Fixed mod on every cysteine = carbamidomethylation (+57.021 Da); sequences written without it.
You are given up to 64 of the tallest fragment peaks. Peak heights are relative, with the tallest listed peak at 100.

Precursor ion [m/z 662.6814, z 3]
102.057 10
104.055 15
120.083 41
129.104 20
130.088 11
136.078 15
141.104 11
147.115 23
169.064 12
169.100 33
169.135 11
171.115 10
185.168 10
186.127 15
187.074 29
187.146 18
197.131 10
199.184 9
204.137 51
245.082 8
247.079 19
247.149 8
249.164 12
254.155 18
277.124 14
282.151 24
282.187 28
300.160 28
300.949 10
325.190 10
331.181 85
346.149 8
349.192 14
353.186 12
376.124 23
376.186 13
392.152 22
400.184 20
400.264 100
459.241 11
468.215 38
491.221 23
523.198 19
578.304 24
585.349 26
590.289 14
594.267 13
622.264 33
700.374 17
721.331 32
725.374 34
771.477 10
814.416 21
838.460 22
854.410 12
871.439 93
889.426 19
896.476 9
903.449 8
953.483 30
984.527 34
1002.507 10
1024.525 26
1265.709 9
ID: MDEFVVPAIIGNDGQPVGK
Estimated probability: 0.99
Elemental formula: C88H140N22O28S
Theoretical neutral mass: 1984.9928 Da
Intensity explained: 54%
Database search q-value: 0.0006
Protein: 2,3-bisphosphoglycerate-independent phosphoglycerate mutase (gpmI, A0A2R7ZYQ7)
Protein positions: 229-247
Measured neutral mass: 1985.022 Da
Order not fixed by the main ion series: M1-D2, P7-A8, G14-Q15, P16-V17
Assignments:
m/z 147.12: y1
m/z 204.14: y2
m/z 400.26: y4
m/z 585.35: y6
m/z 700.37: y7
m/z 814.42: y8
m/z 871.44: y9
m/z 984.53: y10
m/z 1265.71: y13
m/z 247.08: b2
m/z 376.12: b3
m/z 523.20: b4
m/z 622.26: b5
m/z 721.33: b6
m/z 889.43: b8
m/z 1002.51: b9
m/z 129.10: y1-H2O
m/z 130.09: y1-NH3
m/z 186.13: y2-H2O
m/z 854.41: y9-NH3
m/z 594.27: a5
m/z 254.16: internal PVG
m/z 282.19: internal PAI
m/z 325.19: internal QPV
m/z 392.15: internal DEF
m/z 491.22: internal DEFV
m/z 102.06: E immonium
m/z 104.06: M immonium
m/z 120.08: F immonium

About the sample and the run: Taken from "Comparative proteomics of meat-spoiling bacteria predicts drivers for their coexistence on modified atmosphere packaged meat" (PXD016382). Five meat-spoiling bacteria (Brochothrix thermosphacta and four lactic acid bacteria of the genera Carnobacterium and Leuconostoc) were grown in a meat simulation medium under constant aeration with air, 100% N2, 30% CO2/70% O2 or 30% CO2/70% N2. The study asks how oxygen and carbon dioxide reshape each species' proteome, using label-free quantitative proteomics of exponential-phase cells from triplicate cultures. Sample conditions: material: bacterial cells; medium: meat simulation medium; time: exponential growth phase. For digestion, trypsin was used. Instrument: Q Exactive HF-X; fragmentation: HCD.